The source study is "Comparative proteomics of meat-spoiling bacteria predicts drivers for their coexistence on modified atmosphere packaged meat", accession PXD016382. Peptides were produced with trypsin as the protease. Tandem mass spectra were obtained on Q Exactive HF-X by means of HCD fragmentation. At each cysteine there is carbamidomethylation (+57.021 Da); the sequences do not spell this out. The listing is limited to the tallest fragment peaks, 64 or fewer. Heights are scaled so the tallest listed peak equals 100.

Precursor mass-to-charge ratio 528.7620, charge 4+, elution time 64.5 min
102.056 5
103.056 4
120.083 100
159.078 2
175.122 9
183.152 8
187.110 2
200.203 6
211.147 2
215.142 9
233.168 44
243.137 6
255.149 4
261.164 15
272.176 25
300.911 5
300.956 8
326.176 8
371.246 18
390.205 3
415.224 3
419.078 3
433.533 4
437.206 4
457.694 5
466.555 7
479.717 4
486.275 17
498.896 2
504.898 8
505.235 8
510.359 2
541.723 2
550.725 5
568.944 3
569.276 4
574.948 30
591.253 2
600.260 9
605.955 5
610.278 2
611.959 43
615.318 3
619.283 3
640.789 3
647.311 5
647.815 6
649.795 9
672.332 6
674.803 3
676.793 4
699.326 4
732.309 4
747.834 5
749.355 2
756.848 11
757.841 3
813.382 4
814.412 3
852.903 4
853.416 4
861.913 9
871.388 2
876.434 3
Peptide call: FLEPIDVVVADGFGEDVPR, carrying a calcium ion in place of two protons (+37.947 Da) at an undetermined site
How sure: 90%
Protein match: Phosphoglycerate kinase (pgk, A0A1D2KJJ8) | Location: 260-278 | Measured neutral mass: 2111.019 Da
Identified fragments: 102.056 [E immonium] | 120.083 [F immonium] | 175.122 [y(1)] | 183.152 [internal PI-CO] | 211.147 [internal PI] | 215.142 [internal LE-CO] | 233.168 [a(2)] | 243.137 [internal LE] | 255.149 [y(2)-NH3] | 261.164 [b(2)] | 272.176 [y(2)] | 326.176 [internal PID] | 371.246 [y(3)] | 390.205 [b(3)] | 486.275 [y(4)] | 541.723 [y(10)-H2O++] | 550.725 [y(10)++] | 591.253 [y(11)-H2O++] | 600.260 [y(11)++] | 615.318 [y(5)] | 640.789 [y(12)-H2O++] | 649.795 [y(12)++] | 672.332 [y(6)] | 699.326 [y(13)++] | 747.834 [y(14)-H2O++] | 756.848 [y(14)++] | 813.382 [y(15)++] | 852.903 [y(16)-H2O++] | 853.416 [y(16)-NH3++] | 861.913 [y(16)++] | 876.434 [y(8)]